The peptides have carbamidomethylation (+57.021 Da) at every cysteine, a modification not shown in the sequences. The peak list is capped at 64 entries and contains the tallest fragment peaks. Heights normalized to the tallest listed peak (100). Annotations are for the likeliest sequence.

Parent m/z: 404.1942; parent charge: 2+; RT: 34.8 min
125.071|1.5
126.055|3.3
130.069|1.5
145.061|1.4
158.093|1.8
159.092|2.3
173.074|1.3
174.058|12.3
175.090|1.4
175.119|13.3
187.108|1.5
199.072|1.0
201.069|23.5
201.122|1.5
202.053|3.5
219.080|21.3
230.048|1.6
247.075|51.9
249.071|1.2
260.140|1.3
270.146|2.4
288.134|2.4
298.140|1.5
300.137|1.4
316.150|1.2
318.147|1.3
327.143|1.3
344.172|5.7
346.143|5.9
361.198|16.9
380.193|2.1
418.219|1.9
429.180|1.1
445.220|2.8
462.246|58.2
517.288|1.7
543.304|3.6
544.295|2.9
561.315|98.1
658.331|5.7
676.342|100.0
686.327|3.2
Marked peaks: 175.119 is y1; 361.198 is y2; 462.246 is y3; 561.315 is y4; 676.342 is y5; 247.075 is b2; 346.143 is b3; 158.093 is y1-NH3; 344.172 is y2-NH3; 445.220 is y3-NH3; 543.304 is y4-H2O; 658.331 is y5-H2O; 230.048 is b2-NH3; 429.180 is b4-H2O; 219.080 is a2; 318.147 is a3; 201.122 is int. VT; 260.140 is int. TW-CO; 288.134 is int. TW; 298.140 is int. N(deam)VT-H2O; 316.150 is int. N(deam)VT; 159.092 is Imm-W
Top candidate: MN(deam)VTWR
Confidence in the match: 99%
Mods: deamidation on N2
Chemical formula: C35H54N10O10S
Theoretical neutral mass: 806.3745 Da
Cleavages seen: 5 of 5
Order not fixed by the main ion series: none

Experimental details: The biological source of the sample is Homo sapiens. The digesting enzyme was trypsin. Fragmentation technique: HCD.